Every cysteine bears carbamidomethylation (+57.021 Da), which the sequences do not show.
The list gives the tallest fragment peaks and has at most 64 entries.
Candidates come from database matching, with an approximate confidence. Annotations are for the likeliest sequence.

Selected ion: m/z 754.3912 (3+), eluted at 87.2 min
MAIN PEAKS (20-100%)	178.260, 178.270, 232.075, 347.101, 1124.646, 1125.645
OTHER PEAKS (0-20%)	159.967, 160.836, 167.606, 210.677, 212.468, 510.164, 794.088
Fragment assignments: 1124.646 y9; 232.075 b2; 347.101 b3; 510.164 b4; 1125.645 y9 13C
Shortlist:
1) ACDYITSNVLPLLLEQFHK (confidence 60%)
Neutral mass: 2260.152 Da

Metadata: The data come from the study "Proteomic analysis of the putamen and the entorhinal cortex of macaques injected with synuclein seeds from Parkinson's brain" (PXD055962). Recorded for this sample: organism: Papio (baboon). Protease used: trypsin. Note that the data were acquired on Orbitrap Fusion Lumos with HCD fragmentation.